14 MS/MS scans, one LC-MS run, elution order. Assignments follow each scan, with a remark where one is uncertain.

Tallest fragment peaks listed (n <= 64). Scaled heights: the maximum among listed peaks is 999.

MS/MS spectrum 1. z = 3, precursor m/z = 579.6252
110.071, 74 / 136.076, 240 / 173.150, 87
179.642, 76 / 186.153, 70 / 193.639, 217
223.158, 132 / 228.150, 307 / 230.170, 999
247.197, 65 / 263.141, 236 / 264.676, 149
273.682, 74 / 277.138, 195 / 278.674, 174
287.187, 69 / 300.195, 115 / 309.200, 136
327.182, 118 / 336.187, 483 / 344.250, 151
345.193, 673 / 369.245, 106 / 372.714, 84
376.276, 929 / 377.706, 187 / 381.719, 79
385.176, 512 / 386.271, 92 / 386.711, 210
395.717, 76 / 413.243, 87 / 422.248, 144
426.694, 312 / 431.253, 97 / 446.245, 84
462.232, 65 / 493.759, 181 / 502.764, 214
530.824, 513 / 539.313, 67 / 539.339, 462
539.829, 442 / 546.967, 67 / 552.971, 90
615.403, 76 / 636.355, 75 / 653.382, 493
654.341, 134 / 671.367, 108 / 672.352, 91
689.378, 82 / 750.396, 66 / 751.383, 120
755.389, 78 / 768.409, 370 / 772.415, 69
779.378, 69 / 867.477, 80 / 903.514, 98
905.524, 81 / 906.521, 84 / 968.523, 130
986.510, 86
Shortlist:
  [TMT6plex]-RS[Phospho]TDTVDNYK[TMT6plex] (strong)
Precursor error: -0.6 ppm | Order taken from the database: T3-D4
Peak labels: 136.076: immonium Y | 193.639: b1++ | 228.150: b2-H3PO4++ | 230.170: whole tag | 277.138: b2++ | 278.674: b3-H3PO4++ | 336.187: b4-H3PO4++ | 376.276: y1+ | 385.176: b4++ | 386.271: b1+ | 386.711: b5-H3PO4++ | 426.694: b5-H2O++ | 493.759: b7-H3PO4++ | 539.339: y2+ | 546.967: prec-H3PO4+++ | 636.355: y3-NH3+ | 653.382: y3+ | 671.367: b4-H3PO4+ | 750.396: y4-H2O+ | 751.383: y4-NH3+ | 768.409: y4+ | 772.415: b5-H3PO4+ | 867.477: y5+ | 968.523: y6+ | 986.510: b7-H3PO4+

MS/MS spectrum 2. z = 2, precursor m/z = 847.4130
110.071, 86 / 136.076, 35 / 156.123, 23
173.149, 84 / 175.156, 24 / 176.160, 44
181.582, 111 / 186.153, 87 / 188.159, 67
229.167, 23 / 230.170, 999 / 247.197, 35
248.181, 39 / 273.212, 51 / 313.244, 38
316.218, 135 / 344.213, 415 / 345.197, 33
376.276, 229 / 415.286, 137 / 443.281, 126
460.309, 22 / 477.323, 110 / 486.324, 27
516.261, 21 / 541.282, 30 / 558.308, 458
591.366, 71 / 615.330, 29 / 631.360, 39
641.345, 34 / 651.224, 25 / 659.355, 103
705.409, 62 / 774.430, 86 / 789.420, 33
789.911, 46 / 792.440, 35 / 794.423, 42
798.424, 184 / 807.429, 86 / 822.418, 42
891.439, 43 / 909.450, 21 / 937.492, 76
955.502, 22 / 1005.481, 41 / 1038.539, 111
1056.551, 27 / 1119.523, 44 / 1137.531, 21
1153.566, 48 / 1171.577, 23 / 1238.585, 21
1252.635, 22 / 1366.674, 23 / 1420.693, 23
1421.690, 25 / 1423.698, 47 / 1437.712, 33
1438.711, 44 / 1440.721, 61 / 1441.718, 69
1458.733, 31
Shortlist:
  [TMT6plex]-NVDTYS[Phospho]NNTK[TMT6plex] (very strong)
Precursor error: -0.7 ppm | Order taken from the database: none
Peak labels: 136.076: immonium Y | 230.170: whole tag | 316.218: a1+ | 344.213: b1+ | 376.276: y1+ | 415.286: a2+ | 443.281: b2+ | 477.323: y2+ | 541.282: b3-NH3+ | 558.308: b3+ | 591.366: y3+ | 631.360: a4+ | 641.345: b4-H2O+ | 659.355: b4+ | 705.409: y4+ | 774.430: y5-H3PO4+ | 794.423: a5+ | 798.424: prec-H3PO4++ | 822.418: b5+ | 891.439: b6-H3PO4+ | 937.492: y6-H3PO4+ | 1005.481: b7-H3PO4+ | 1038.539: y7-H3PO4+ | 1119.523: b8-H3PO4+ | 1153.566: y8-H3PO4+ | 1252.635: y9-H3PO4+

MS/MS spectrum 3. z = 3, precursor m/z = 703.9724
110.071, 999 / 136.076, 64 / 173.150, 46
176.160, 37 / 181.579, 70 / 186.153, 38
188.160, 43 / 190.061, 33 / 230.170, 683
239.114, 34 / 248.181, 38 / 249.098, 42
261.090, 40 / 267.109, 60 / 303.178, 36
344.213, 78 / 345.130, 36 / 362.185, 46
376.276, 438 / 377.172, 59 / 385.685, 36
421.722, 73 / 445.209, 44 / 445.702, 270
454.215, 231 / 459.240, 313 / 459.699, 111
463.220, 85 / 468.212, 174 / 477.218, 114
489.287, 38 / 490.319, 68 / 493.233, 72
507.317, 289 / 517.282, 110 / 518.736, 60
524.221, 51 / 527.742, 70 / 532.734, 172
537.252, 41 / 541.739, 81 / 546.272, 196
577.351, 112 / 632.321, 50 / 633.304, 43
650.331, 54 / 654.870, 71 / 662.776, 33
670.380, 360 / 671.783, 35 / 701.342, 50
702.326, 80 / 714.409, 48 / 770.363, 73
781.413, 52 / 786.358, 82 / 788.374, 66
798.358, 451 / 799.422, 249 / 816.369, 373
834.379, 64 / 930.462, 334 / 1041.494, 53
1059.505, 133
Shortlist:
  [TMT6plex]-NDSSS[Phospho]NHEMEYMK[TMT6plex] (strong)
Precursor error: +0.2 ppm | Order taken from the database: S5-H7
Peak labels: 110.071: immonium H | 136.076: immonium Y | 230.170: whole tag | 239.114: int(HE-CO) | 249.098: int(HE-H2O) | 261.090: int(EM) | 267.109: int(HE) | 344.213: b1+ | 376.276: y1+ | 459.240: b2+ | 477.218: b7-H3PO4++ | 507.317: y2+ | 541.739: b8-H3PO4++ | 546.272: b3+ | 633.304: b4+ | 670.380: y3+ | 671.783: b10-H3PO4++ | 702.326: b5-H3PO4+ | 781.413: y4-H2O+ | 799.422: y4+ | 816.369: b6-H3PO4+ | 930.462: y5+ | 1041.494: y6-H2O+ | 1059.505: y6+

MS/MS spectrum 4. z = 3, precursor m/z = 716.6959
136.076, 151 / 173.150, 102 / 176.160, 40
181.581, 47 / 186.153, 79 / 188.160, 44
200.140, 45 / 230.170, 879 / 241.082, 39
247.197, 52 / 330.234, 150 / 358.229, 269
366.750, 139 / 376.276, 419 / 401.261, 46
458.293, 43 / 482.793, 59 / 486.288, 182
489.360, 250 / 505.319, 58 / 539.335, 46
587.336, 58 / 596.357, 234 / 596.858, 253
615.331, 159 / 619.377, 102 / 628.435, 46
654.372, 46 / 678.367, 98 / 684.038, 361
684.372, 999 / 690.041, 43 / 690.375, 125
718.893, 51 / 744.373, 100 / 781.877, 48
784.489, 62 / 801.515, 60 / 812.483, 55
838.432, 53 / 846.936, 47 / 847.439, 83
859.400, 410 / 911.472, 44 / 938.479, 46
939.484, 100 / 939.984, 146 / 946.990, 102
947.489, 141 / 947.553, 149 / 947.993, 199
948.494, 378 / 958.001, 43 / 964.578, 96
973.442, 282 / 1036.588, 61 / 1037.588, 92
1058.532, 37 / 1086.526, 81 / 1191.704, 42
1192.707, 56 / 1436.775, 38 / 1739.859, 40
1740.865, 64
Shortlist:
  [TMT6plex]-QQEEDNLYS[Phospho]SRIK[TMT6plex] (moderate)
  [TMT6plex]-QQEEDNLYSS[Phospho]RIK[TMT6plex] (very weak)
Localization is not certain.
Peak labels under the best match: 136.076: immonium Y | 230.170: whole tag | 330.234: a1+ | 358.229: b1+ | 366.750: y4++ | 376.276: y1+ | 401.261: y5-H3PO4++ | 458.293: a2+ | 482.793: y6-H3PO4++ | 486.288: b2+ | 489.360: y2+ | 539.335: y7-H3PO4++ | 587.336: a3+ | 596.357: y8-H3PO4++ | 596.858: y8-H3PO4++ isotope | 615.331: b3+ | 628.435: y3-NH3+ | 684.038: prec-H3PO4+++ | 744.373: b4+ | 801.515: y5-H3PO4+ | 846.936: y12-H3PO4++ | 847.439: y12-H3PO4++ isotope | 859.400: b5+ | 964.578: y6-H3PO4+ | 973.442: b6+ | 1058.532: a7+ | 1086.526: b7+ | 1191.704: y8-H3PO4+ | 1192.707: y8-H3PO4+ isotope

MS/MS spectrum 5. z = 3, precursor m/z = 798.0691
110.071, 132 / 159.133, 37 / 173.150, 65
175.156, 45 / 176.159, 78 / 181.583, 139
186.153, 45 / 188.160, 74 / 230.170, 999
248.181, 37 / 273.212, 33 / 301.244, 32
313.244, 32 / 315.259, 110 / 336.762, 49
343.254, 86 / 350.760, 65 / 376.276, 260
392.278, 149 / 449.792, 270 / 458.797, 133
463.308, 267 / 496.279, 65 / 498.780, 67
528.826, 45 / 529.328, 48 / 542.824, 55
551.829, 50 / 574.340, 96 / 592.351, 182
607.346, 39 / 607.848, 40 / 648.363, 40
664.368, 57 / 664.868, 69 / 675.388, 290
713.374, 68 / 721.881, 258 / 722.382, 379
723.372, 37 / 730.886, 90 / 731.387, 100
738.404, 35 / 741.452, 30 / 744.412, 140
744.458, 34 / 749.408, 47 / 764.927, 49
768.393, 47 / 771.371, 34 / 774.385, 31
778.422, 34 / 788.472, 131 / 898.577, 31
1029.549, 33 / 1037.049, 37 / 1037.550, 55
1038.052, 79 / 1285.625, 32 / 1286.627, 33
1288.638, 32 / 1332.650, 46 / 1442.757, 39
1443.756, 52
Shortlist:
  [TMT6plex]-IK[TMT6plex]T[Phospho]DGEENDIM[Oxidation]ESK[TMT6plex] (very strong)
Precursor error: +0.2 ppm | Order taken from the database: T3-D4, G5-M11
Peak labels: 230.170: whole tag | 315.259: a1+ | 343.254: b1+ | 350.760: b2++ | 376.276: y1+ | 392.278: b3-H3PO4++ | 449.792: b4-H3PO4++ | 463.308: y2+ | 498.780: b4++ | 542.824: b6-H3PO4++ | 574.340: y3-H2O+ | 592.351: y3+ | 607.346: b7-H3PO4++ | 607.848: b7-H3PO4++ isotope | 664.368: b8-H3PO4++ | 664.868: b8-H3PO4++ isotope | 675.388: y4-CH4SO+ | 721.881: b9-H3PO4++ | 722.382: b9-H3PO4++ isotope | 778.422: b10-H3PO4++ | 788.472: y5-CH4SO+ | 898.577: b4-H3PO4+ | 1332.650: y10-CH4SO+ | 1442.757: b9-H3PO4+ | 1443.756: b9-H3PO4+ isotope

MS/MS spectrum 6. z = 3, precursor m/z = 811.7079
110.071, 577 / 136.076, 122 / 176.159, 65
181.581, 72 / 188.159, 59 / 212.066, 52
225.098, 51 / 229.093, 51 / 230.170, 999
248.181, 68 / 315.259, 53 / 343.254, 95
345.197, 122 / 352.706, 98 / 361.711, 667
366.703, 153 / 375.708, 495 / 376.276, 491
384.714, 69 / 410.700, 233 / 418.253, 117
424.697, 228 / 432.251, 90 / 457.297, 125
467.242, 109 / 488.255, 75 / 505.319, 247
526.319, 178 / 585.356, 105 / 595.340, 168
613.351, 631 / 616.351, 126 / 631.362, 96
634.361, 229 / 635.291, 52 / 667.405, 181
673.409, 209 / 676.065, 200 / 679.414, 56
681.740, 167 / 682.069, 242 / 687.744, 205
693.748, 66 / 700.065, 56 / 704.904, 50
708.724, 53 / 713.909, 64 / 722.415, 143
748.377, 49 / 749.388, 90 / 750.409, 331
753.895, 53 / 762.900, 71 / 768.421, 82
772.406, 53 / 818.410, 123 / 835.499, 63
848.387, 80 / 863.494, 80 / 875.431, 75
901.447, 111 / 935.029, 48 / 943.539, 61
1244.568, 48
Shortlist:
  [TMT6plex]-LNS[Phospho]SHIINNNTS[Phospho]DEEK[TMT6plex] (moderate)
  [TMT6plex]-LNSS[Phospho]HIINNNTS[Phospho]DEEK[TMT6plex] (very weak)
  [TMT6plex]-LNS[Phospho]SHIINNNT[Phospho]SDEEK[TMT6plex] (very weak)
Localization is not certain.
Peak labels under the best match: 110.071: immonium H | 225.098: int(SH) | 229.093: int(NN) | 230.170: whole tag | 315.259: a1+ | 343.254: b1+ | 375.708: b5-H3PO4++ | 376.276: y1+ | 424.697: b5++ | 432.251: b6-H3PO4++ | 457.297: b2+ | 505.319: y2+ | 526.319: b3-H3PO4+ | 613.351: b4-H3PO4+ | 616.351: y3-H2O+ | 634.361: y3+ | 749.388: y4+ | 750.409: b5-H3PO4+ | 818.410: y5-H3PO4+ | 848.387: b5+ | 863.494: b6-H3PO4+

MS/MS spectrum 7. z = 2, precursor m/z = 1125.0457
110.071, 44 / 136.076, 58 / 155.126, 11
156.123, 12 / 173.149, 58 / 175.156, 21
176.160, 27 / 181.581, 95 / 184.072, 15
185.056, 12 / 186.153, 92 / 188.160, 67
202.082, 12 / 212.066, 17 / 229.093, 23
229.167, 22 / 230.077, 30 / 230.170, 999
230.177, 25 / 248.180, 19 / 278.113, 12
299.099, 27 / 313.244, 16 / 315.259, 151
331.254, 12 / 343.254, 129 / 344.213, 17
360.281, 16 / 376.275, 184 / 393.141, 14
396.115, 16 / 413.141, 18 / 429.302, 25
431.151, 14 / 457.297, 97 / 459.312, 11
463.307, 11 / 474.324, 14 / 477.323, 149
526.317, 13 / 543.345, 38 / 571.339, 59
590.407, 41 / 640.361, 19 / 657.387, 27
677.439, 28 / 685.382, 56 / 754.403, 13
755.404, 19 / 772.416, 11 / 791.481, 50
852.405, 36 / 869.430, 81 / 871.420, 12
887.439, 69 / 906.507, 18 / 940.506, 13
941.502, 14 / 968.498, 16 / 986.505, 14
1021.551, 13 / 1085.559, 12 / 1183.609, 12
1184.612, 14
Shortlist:
  [TMT6plex]-INNNSDVY[Phospho]NDNSITK[TMT6plex] (strong)
Precursor error: -0.4 ppm | Order taken from the database: Y8-N9
Peak labels: 136.076: immonium Y | 230.170: whole tag | 315.259: a1+ | 343.254: b1+ | 376.275: y1+ | 429.302: a2+ | 431.151: int(NNSD) | 457.297: b2+ | 459.312: y2-H2O+ | 477.323: y2+ | 543.345: a3+ | 571.339: b3+ | 590.407: y3+ | 657.387: a4+ | 677.439: y4+ | 685.382: b4+ | 754.403: b5-H2O+ | 772.416: b5+ | 791.481: y5+ | 869.430: b6-H2O+ | 887.439: b6+ | 906.507: y6+ | 968.498: b7-H2O+ | 986.505: b7+

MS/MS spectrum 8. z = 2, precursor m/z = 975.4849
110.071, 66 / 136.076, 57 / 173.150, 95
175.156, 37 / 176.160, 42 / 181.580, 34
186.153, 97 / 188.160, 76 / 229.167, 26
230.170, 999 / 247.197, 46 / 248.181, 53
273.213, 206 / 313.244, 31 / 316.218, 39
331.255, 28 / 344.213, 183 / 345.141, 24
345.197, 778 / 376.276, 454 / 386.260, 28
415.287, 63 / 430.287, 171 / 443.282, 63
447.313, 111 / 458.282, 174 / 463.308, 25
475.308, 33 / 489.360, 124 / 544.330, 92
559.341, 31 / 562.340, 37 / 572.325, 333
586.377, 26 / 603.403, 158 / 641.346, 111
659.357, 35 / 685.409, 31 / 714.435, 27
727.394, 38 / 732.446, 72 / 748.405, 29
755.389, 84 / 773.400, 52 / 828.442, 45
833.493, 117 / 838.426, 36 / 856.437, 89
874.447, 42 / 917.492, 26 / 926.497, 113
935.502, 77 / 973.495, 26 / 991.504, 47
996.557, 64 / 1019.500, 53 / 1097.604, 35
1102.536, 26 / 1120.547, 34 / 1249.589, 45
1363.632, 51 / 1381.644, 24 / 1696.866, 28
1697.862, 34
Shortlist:
  [TMT6plex]-DINSNT[Phospho]YTENIK[TMT6plex] (strong)
  [TMT6plex]-DINS[Phospho]NTYTENIK[TMT6plex] (very weak)
Localization is not certain.
Precursor error: +0.2 ppm | Order taken from the database: none
Peak labels under the best match: 136.076: immonium Y | 230.170: whole tag | 345.141: int(TEN) | 345.197: b1+ | 376.276: y1+ | 430.287: a2+ | 458.282: b2+ | 489.360: y2+ | 544.330: a3+ | 572.325: b3+ | 586.377: y3-NH3+ | 603.403: y3+ | 641.346: b4-H2O+ | 659.357: b4+ | 714.435: y4-H2O+ | 732.446: y4+ | 755.389: b5-H2O+ | 773.400: b5+ | 833.493: y5+ | 856.437: b6-H3PO4+ | 926.497: prec-H3PO4++ | 996.557: y6+ | 1019.500: b7-H3PO4+ | 1120.547: b8-H3PO4+ | 1249.589: b9-H3PO4+ | 1363.632: b10-H3PO4+

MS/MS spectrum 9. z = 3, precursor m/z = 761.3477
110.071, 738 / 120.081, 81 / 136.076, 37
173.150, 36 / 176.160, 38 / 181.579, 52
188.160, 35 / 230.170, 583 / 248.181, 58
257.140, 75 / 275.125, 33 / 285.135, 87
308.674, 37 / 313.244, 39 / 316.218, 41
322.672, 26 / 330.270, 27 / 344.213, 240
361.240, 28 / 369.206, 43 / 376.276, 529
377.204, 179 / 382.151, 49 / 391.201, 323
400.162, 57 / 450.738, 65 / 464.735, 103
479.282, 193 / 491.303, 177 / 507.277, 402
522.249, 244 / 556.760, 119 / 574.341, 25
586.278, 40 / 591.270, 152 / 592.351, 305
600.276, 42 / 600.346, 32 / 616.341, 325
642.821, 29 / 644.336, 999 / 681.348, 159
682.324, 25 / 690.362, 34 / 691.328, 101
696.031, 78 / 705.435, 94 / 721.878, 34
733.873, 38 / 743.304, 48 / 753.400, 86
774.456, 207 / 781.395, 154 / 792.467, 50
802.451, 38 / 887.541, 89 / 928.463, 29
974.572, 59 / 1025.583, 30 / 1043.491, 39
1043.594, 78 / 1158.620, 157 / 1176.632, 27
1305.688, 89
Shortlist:
  [TMT6plex]-NYHHFDS[Phospho]SLS[Phospho]LTDK[TMT6plex] (strong)
  [TMT6plex]-NYHHFDS[Phospho]S[Phospho]LSLTDK[TMT6plex] (very weak)
Localization is not certain.
Precursor error: -0.5 ppm | Order taken from the database: S7-S10
Peak labels under the best match: 110.071: immonium H | 120.081: immonium F | 136.076: immonium Y | 230.170: whole tag | 257.140: int(HF-CO) | 275.125: int(HH) | 285.135: int(HF) | 316.218: a1+ | 322.672: b3++ | 344.213: b1+ | 376.276: y1+ | 391.201: b4++ | 400.162: int(HFD) | 464.735: b5++ | 479.282: a2+ | 491.303: y2+ | 507.277: b2+ | 522.249: b6++ | 556.760: b7-H3PO4++ | 574.341: y3-H2O+ | 592.351: y3+ | 600.276: b8-H3PO4++ | 616.341: a3+ | 644.336: b3+ | 705.435: y4+ | 753.400: a4+ | 774.456: y5-H3PO4+ | 781.395: b4+ | 887.541: y6-H3PO4+ | 928.463: b5+ | 974.572: y7-H3PO4+ | 1043.491: b6+

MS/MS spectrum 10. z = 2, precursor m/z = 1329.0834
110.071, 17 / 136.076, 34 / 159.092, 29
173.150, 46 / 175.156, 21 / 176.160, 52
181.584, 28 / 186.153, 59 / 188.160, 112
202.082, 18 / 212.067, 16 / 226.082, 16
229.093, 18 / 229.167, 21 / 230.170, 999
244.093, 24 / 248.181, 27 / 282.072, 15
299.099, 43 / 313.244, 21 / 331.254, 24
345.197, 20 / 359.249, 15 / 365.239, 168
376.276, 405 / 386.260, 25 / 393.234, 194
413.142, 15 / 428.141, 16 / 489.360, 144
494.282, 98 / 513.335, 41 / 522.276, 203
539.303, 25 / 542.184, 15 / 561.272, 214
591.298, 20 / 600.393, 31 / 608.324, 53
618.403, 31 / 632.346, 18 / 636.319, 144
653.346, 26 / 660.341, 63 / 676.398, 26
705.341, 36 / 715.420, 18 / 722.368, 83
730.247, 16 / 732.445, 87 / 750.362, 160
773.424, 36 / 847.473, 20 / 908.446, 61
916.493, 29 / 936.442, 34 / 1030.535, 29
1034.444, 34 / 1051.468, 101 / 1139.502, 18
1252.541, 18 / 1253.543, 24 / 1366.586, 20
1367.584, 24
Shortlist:
  [TMT6plex]-YENNWDSNNYNS[Phospho]DNEIK[TMT6plex] (strong)
Precursor error: +1.4 ppm | Order taken from the database: S7-N8, Y10-S12
Peak labels: 136.076: immonium Y | 159.092: immonium W | 202.082: int(SN) | 226.082: int(EN-H2O) | 229.093: int(NN) | 230.170: whole tag | 244.093: int(EN) | 359.249: y1-NH3+ | 365.239: a1+ | 376.276: y1+ | 393.234: b1+ | 489.360: y2+ | 494.282: a2+ | 522.276: b2+ | 600.393: y3-H2O+ | 608.324: a3+ | 618.403: y3+ | 636.319: b3+ | 715.420: y4-NH3+ | 722.368: a4+ | 732.445: y4+ | 750.362: b4+ | 847.473: y5+ | 908.446: a5+ | 916.493: y6-H3PO4+ | 936.442: b5+ | 1030.535: y7-H3PO4+ | 1034.444: b6-NH3+ | 1051.468: b6+ | 1252.541: b8+ | 1253.543: b8+ isotope | 1366.586: b9+ | 1367.584: b9+ isotope

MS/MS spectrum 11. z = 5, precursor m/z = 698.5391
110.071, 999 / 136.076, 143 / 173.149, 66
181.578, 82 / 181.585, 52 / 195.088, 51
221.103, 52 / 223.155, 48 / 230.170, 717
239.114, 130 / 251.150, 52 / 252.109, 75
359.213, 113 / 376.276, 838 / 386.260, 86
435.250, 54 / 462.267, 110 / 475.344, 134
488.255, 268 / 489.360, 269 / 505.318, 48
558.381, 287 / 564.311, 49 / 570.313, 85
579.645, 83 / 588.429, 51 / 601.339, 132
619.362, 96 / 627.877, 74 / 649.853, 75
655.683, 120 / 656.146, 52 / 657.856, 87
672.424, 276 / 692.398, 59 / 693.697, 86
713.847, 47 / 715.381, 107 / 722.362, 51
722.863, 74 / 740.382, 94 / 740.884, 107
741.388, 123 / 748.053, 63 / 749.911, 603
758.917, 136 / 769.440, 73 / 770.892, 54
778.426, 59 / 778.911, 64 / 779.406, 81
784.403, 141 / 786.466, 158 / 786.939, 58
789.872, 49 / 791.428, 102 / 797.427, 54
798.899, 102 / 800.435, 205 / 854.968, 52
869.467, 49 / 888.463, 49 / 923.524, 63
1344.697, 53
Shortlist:
  [TMT6plex]-EEINS[Phospho]IK[TMT6plex]EDTHLDNYQHNNS[Phospho]IK[TMT6plex] (very strong)
Precursor error: -1.1 ppm | Order taken from the database: S5-E8, T10-S20
Peak labels: 110.071: immonium H | 136.076: immonium Y | 221.103: int(TH-H2O) | 223.155: int(HL-CO) | 230.170: whole tag | 239.114: int(TH) | 251.150: int(HL) | 252.109: int(HN) | 359.213: b1+ | 376.276: y1+ | 462.267: y6-H3PO4++ | 488.255: b2+ | 489.360: y2+ | 558.381: y3-H3PO4+ | 601.339: b3+ | 627.877: b7-H3PO4++ | 672.424: y4-H3PO4+ | 692.398: b8-H3PO4++ | 715.381: b4+ | 722.362: y10-H3PO4++ | 722.863: y10-H3PO4++ isotope | 741.388: b8++ | 749.911: b9-H3PO4++ | 778.911: y11-H3PO4++ | 779.406: y11-H3PO4++ isotope | 784.403: b5-H3PO4+ | 786.466: y5-H3PO4+ | 798.899: b9++ | 800.435: b10-H3PO4++ | 923.524: y6-H3PO4+

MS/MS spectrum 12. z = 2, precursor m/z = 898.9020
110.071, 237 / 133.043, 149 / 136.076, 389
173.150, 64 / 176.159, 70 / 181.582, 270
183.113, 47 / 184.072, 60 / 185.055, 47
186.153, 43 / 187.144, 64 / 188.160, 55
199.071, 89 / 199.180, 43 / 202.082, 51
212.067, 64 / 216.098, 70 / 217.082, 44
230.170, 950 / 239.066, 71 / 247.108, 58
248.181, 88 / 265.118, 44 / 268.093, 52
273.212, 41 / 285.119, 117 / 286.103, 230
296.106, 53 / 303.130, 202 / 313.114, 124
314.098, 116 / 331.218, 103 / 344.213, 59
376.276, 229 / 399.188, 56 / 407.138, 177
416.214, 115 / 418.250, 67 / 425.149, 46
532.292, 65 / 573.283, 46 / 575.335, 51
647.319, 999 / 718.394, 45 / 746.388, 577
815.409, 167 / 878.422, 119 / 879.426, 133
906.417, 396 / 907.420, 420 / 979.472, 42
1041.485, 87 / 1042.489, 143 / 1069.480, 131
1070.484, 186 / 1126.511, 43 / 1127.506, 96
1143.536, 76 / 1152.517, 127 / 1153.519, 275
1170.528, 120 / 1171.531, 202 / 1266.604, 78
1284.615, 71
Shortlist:
  [TMT6plex]-TSNDVC[Carbamidomethyl]YTLIS[Phospho]NT (strong)
Precursor error: -0.4 ppm | Order taken from the database: L9-T13
Peak labels: 133.043: immonium C(cam) | 136.076: immonium Y | 216.098: y2-H2O+ | 217.082: y2-NH3+ | 230.170: whole tag | 303.130: y3-H3PO4+ | 331.218: b1+ | 407.138: int(C[Carbamidomethyl]YT-H2O) | 416.214: y4-H3PO4+ | 418.250: b2+ | 425.149: int(C[Carbamidomethyl]YT) | 532.292: b3+ | 647.319: b4+ | 718.394: a5+ | 746.388: b5+ | 878.422: a6+ | 879.426: a6+ isotope | 906.417: b6+ | 907.420: b6+ isotope | 1041.485: a7+ | 1069.480: b7+ | 1152.517: b8-H2O+ | 1170.528: b8+

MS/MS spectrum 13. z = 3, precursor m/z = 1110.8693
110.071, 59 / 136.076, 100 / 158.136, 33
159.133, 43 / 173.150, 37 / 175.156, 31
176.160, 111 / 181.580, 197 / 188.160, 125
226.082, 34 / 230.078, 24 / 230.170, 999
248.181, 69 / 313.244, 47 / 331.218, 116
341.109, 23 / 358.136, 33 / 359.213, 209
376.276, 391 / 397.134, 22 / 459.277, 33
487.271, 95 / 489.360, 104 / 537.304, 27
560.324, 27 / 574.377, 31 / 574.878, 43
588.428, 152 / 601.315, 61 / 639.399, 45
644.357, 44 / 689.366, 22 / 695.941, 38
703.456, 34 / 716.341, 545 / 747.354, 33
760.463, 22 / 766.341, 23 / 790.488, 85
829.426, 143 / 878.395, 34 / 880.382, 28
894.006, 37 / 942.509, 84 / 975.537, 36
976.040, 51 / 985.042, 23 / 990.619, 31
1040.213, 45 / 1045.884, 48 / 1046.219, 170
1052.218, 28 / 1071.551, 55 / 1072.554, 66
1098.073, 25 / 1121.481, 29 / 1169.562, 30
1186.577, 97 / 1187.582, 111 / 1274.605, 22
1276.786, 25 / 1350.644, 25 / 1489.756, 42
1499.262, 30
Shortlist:
  [TMT6plex]-EQNDILEDYS[Phospho]S[Phospho]EEIEK[TMT6plex]SDVIK[TMT6plex] (weak)
  [TMT6plex]-EQNDILEDY[Phospho]S[Phospho]SEEIEK[TMT6plex]SDVIK[TMT6plex] (very weak)
  [TMT6plex]-EQNDILEDY[Phospho]SS[Phospho]EEIEK[TMT6plex]SDVIK[TMT6plex] (very weak)
Localization is not certain.
Peak labels under the best match: 136.076: immonium Y | 230.078: int(ND) | 230.170: whole tag | 331.218: a1+ | 358.136: int(QND) | 359.213: b1+ | 376.276: y1+ | 459.277: a2+ | 487.271: b2+ | 489.360: y2+ | 560.324: int(K[TMT6plex]SD) | 574.377: y6++ | 574.878: y6++ isotope | 588.428: y3+ | 601.315: b3+ | 689.366: int(EK[TMT6plex]SD) | 703.456: y4+ | 716.341: b4+ | 790.488: y5+ | 829.426: b5+ | 942.509: b6+ | 1071.551: b7+ | 1072.554: b7+ isotope | 1169.562: b8-NH3+ | 1186.577: b8+ | 1187.582: b8+ isotope | 1276.786: y7+

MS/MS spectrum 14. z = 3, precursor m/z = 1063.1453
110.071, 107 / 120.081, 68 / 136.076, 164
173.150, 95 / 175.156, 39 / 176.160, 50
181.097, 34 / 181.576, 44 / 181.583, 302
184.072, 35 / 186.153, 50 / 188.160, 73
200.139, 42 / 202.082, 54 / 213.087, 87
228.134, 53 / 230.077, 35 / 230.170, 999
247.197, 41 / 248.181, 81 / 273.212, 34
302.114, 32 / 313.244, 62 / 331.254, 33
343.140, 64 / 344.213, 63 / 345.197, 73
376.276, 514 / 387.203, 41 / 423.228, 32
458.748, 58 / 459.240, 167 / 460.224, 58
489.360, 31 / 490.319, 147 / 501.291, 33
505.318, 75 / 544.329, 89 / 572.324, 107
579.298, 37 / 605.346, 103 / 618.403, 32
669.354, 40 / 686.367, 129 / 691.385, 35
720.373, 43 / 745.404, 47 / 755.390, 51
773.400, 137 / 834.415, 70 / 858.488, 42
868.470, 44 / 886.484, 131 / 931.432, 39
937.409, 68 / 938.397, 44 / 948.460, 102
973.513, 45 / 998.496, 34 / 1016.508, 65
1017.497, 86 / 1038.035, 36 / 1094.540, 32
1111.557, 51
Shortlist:
  [TMT6plex]-DNINSLSS[Phospho]SYILDNS[Phospho]NINNDDNK[TMT6plex] (very weak)
  [TMT6plex]-DNINSLSSS[Phospho]YILDNS[Phospho]NINNDDNK[TMT6plex] (very weak)
  [TMT6plex]-DNINSLSS[Phospho]S[Phospho]YILDNSNINNDDNK[TMT6plex] (very weak)
  [TMT6plex]-DNINSLSS[Phospho]SY[Phospho]ILDNSNINNDDNK[TMT6plex] (very weak)
Localization is not certain.
Peak labels under the best match: 136.076: immonium Y | 230.170: whole tag | 345.197: b1+ | 376.276: y1+ | 459.240: b2+ | 490.319: y2+ | 544.329: a3+ | 572.324: b3+ | 605.346: y3+ | 686.367: b4+ | 720.373: y4+ | 745.404: a5+ | 755.390: b5-H2O+ | 773.400: b5+ | 834.415: y5+ | 858.488: a6+ | 868.470: b6-H2O+ | 886.484: b6+ | 931.432: y6-NH3+ | 948.460: y6+ | 973.513: b7+

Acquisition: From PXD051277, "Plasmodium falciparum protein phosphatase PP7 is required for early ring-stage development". The sample comes from Plasmodium falciparum 3D7. The sample: strain: 3D7 DiCre PP7-HA:loxP; material: schizonts (saponin-lysed parasite pellet); medium: RPMI 1640 with Albumax II in human erythrocytes; extract: SMOAC phosphopeptide enrichment, basic reversed-phase fractionation; tmt channels: vehicle (DMSO) vs rapamycin-induced PP7 disruption, 5 each; fraction: fraction 4. The proteins underwent trypsin digestion. Instrument used: Orbitrap Eclipse. Fragmentation used: HCD.